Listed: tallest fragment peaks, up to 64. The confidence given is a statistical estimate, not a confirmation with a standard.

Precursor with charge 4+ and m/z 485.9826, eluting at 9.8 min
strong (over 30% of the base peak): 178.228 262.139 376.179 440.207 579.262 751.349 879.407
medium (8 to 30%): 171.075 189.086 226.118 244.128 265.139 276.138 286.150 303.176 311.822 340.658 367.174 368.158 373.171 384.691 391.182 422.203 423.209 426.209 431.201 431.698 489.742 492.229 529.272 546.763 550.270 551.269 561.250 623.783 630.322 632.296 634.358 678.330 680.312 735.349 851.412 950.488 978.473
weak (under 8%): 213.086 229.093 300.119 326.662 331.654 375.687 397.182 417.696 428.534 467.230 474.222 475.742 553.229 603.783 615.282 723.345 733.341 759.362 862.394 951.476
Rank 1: ERHQEAQVNNGVSTEDK
ID confidence: 99%
PTMs: none; Monoisotopic mass: 1939.8984 Da; Error: +1.5 ppm; Intensity explained: 66%; Bond coverage: 14 of 16
Explained peaks:
440.207: b7++
579.262: y5+
262.139: y2+
879.407: b7+
751.349: b6+
376.179: b6++
373.171: y3-H2O+
340.658: b5++
680.312: b5+
489.742: b8++
546.763: b9++
431.201: b7-H2O++
492.229: y4+
391.182: y3+
423.209: b3+
431.698: b7-NH3++
286.150: b2+
551.269: b4+
367.174: b6-H2O++
978.473: b8+
678.330: y6+
276.138: b4++
632.296: b11++
735.349: y7+
189.086: ST internal
171.075: ST-H2O internal
244.128: y2-H2O+
561.250: y5-H2O+
623.783: b11-NH3++
851.412: a7+
603.783: b10++
733.341: b6-H2O+
331.654: b5-H2O++
474.222: y4-H2O+
229.093: NN internal

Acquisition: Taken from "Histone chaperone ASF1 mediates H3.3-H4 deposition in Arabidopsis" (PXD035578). Derived from Arabidopsis thaliana. The study asks whether the Arabidopsis histone chaperone ASF1 works with the HIRA (H3.3) or CAF-1 (H3.1) deposition pathway. Immunoprecipitation-mass spectrometry of tagged ASF1A and ASF1B from inflorescences identified interacting proteins, alongside genetic, chromatin and transcriptomic analyses of asf1 mutants. Conditions of this sample: strain: Col-0; method: IP-MS, 140 min gradient, Orbitrap. The protease here was trypsin. Fragmentation | HCD.